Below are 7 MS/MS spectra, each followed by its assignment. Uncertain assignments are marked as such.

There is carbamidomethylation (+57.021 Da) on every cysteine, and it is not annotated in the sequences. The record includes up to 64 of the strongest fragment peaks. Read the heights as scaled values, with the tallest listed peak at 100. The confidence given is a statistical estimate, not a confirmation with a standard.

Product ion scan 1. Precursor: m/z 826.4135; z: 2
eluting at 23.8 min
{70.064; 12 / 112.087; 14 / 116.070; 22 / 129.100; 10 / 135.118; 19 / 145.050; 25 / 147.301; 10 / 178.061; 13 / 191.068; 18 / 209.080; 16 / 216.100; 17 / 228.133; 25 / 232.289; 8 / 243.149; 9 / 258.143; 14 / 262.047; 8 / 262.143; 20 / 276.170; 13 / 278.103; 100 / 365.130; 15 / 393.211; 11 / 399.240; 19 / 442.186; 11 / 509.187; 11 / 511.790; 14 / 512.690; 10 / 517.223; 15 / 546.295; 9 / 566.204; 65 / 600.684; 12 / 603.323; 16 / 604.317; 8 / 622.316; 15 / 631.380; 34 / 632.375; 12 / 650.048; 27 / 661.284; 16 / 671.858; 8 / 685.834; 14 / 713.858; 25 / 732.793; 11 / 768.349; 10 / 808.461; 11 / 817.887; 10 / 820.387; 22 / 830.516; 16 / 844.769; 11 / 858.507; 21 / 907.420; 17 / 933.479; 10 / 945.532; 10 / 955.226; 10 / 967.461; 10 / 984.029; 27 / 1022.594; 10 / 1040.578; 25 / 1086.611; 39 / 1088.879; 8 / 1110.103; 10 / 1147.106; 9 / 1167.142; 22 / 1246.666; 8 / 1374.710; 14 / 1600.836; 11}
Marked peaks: 191.068 y2, 228.133 int. IGG, 278.103 y3, 365.130 y4, 509.187 y6, 566.204 y7, 631.380 b5, 661.284 y8-H2O, 817.887 parent-NH3++, 830.516 a7, 858.507 b7, 1086.611 b9, 1374.710 b13
Candidate: IKEFLNIDIGGSSSGD
Confidence: highly likely
Other possibilities: none close
Neutral mass: 1650.812 Da

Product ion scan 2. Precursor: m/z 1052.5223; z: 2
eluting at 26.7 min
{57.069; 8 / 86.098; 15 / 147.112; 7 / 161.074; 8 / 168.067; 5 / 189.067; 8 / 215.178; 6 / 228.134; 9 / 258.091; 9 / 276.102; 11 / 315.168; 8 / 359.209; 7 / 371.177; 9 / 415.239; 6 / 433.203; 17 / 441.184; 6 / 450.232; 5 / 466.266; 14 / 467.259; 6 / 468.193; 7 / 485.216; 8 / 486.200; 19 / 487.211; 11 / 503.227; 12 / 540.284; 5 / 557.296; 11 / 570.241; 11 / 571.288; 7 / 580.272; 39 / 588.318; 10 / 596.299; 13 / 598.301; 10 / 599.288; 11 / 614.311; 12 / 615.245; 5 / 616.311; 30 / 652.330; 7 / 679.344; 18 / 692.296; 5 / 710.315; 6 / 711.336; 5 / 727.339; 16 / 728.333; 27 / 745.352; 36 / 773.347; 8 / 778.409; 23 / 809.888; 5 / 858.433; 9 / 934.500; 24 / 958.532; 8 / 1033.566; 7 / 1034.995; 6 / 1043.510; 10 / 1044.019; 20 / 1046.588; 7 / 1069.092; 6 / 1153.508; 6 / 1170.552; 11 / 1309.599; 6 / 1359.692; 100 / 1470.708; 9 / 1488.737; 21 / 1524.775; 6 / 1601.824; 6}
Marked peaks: 86.098 L/I immonium, 147.112 y1, 161.074 a2, 189.067 b2, 228.134 int. LN, 258.091 b3-H2O, 276.102 b3, 315.168 int. SLN, 371.177 b4-H2O, 433.203 y4, 485.216 b5-H2O, 486.200 b5-NH3, 503.227 b5, 580.272 y5, 588.318 a6, 598.301 b6-H2O, 599.288 b6-NH3, 616.311 b6, 679.344 y6, 727.339 b7-H2O, 728.333 b7-NH3, 745.352 b7, 778.409 y7, 858.433 y16++, 934.500 y9, 1033.566 y10, 1043.510 parent-H2O++, 1044.019 parent-NH3++, 1153.508 b11-NH3, 1170.552 b11, 1309.599 b13-NH3, 1359.692 y13, 1470.708 y14-H2O, 1488.737 y14, 1524.775 b15, 1601.824 y15
Candidate: GMSLNLEPDNVGVVVFGNDK
Confidence: almost certain
Other possibilities: none close
Neutral mass: 2103.030 Da

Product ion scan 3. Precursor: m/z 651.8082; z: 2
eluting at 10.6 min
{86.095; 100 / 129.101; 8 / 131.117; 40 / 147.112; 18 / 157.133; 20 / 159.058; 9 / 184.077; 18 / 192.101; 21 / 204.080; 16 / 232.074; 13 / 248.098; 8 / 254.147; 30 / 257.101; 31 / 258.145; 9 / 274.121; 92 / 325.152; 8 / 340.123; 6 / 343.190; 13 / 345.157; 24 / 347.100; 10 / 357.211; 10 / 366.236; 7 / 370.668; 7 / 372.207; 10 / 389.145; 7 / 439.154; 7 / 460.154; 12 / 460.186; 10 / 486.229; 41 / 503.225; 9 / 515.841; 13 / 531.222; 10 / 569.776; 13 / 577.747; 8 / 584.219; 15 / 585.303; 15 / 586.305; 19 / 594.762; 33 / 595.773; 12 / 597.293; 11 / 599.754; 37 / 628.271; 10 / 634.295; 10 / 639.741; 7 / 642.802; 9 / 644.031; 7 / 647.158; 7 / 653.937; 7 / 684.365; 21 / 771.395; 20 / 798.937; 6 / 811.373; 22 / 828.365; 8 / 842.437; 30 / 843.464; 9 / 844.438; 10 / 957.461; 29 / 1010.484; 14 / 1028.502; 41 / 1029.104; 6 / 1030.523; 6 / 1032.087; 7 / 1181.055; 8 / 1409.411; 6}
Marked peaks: none
Candidate: no confident match
Neutral mass: 1301.602 Da

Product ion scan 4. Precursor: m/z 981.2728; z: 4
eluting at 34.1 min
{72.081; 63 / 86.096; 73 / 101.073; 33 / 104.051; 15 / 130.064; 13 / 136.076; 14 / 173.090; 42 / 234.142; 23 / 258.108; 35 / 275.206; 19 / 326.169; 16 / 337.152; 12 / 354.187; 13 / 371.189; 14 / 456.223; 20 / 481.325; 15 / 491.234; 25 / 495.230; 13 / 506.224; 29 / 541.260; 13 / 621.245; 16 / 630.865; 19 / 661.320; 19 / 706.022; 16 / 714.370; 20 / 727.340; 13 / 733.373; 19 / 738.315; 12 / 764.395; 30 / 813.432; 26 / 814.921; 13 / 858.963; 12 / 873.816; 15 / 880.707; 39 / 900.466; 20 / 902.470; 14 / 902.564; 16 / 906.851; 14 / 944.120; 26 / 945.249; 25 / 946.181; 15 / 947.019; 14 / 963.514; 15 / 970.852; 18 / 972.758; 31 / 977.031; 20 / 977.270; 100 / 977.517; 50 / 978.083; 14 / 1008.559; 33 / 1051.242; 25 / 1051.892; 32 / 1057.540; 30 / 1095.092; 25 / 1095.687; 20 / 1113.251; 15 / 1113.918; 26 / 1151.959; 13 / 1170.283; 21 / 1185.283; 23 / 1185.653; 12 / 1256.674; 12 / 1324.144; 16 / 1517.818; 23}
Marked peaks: none
Candidate: unidentified
Neutral mass: 3921.062 Da

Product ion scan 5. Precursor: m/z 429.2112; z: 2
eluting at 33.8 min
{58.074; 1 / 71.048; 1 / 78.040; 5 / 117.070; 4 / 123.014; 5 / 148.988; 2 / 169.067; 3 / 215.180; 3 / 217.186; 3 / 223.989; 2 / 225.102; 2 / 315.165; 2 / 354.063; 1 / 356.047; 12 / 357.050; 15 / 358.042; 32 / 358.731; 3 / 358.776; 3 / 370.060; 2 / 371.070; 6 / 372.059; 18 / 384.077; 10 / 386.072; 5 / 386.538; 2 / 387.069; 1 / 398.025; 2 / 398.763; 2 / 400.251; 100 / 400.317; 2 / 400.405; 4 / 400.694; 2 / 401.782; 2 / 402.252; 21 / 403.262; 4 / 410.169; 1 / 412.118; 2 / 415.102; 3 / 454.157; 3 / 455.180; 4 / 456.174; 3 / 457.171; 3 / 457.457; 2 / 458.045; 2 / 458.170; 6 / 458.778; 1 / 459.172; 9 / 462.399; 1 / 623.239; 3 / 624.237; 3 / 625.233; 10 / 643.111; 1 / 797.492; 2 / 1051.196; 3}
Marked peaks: none
Candidate: no peptide assigned
Neutral mass: 856.408 Da

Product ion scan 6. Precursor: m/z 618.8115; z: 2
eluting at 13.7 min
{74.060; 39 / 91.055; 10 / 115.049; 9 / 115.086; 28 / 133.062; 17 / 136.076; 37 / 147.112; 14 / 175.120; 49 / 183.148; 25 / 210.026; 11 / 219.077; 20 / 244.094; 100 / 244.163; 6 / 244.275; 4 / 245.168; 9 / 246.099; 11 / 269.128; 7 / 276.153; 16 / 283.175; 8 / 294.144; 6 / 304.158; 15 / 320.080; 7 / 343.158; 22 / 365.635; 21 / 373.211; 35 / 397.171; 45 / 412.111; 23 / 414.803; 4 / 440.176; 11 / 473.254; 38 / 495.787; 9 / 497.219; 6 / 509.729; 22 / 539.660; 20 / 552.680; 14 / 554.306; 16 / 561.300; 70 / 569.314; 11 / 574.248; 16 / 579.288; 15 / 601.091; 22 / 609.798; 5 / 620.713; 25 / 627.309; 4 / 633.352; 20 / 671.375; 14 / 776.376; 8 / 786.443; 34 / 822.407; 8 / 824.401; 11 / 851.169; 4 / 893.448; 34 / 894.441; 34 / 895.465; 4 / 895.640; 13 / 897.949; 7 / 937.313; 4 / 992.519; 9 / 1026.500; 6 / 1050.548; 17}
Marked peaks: none
Candidate: no reliable match
Neutral mass: 1235.608 Da

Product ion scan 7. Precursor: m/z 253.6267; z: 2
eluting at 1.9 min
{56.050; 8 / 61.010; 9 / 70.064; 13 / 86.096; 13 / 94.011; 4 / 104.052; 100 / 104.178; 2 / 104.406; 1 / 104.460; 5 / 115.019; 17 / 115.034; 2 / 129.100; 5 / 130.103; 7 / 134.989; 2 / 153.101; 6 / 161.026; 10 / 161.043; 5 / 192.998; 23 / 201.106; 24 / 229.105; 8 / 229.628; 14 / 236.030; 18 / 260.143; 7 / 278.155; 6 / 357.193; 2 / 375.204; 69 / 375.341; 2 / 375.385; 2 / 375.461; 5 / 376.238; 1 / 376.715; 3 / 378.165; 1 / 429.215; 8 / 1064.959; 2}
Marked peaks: none
Candidate: none found
Neutral mass: 505.239 Da

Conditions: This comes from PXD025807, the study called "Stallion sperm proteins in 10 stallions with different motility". Taxonomy: Equus caballus. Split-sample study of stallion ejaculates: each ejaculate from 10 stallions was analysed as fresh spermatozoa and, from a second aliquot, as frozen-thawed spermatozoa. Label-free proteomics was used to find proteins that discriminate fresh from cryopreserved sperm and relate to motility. The enzyme used for digestion was trypsin. Fragmentation: CID.